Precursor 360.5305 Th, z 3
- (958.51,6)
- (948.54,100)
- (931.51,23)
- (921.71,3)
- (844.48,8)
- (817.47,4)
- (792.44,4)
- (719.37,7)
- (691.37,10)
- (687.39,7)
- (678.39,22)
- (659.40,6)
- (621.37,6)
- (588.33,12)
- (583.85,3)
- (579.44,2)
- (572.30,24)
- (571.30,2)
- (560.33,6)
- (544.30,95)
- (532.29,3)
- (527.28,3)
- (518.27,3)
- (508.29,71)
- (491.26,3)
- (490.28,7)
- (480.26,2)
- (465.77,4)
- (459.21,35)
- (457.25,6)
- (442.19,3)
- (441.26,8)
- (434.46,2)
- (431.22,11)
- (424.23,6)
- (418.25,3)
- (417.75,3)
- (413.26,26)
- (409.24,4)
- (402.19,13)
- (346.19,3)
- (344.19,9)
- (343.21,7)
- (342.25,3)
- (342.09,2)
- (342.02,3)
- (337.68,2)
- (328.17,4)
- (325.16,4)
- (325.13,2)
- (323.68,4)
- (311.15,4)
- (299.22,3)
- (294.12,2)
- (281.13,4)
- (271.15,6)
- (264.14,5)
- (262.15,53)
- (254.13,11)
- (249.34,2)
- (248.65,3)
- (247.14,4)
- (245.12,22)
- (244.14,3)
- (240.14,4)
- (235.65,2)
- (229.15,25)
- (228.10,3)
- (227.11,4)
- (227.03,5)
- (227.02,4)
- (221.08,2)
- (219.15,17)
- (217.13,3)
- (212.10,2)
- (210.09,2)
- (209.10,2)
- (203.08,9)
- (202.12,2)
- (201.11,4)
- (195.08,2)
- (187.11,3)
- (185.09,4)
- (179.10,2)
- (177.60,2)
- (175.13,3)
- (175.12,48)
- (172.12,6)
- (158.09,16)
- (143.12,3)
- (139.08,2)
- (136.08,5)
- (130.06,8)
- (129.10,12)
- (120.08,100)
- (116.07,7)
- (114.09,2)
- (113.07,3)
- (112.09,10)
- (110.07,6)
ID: MNRGIFVSR
ID confidence: confident, 99%
Error: -0.8 ppm | Cleavages seen: 8 of 8 | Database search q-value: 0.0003 | Protein match: E3 ubiquitin-protein ligase RNF213 (RNF213, Q63HN8) | Position in protein: 2894-2902 | Organism: Homo sapiens | Precursor neutral mass: 1078.570 Da | Order not fixed by the main ion series: none
Assignments: y8 at 948.54 | imm(F) at 120.08 | a5 at 544.30 | y4 at 508.29 | y2 at 262.15 | y1 at 175.12 | b4 at 459.21 | b5 at 572.30 | y8-17 at 931.51 | y2-17 at 245.12 | y6 at 678.39 | internal-FV-28 at 219.15 | y1-17 at 158.09 | b3 at 402.19 | a4 at 431.22 | a6 at 691.37 | imm(R-17) at 112.09 | y3-17 at 344.19 | internal-NRGI at 441.26 | y3-18 at 343.21 | y4-18 at 490.28 | b6 at 719.37 | y5 at 621.37 | internal-NR at 271.15 | y8-18^2 at 465.77 | y7-17^2 at 409.24 | internal-NRG at 328.17 | internal-FV at 247.14 | y7-17 at 817.47 | y2-18 at 244.14 | y4-17 at 491.26 | internal-VS at 187.11 | b4-17 at 442.19 | y7^2 at 417.75

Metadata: Organism of origin: Homo sapiens. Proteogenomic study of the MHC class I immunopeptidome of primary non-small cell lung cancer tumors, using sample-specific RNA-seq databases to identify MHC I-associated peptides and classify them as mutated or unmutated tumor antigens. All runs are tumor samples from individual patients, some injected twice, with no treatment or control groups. The sample: material: lung tumor tissue; clinical group: non-small cell lung carcinoma; extract: MHC class I immunoprecipitation (W6/32), eluted peptides. A protease was not used on the sample before the peptides were measured. The instrument in this experiment was orbitrap.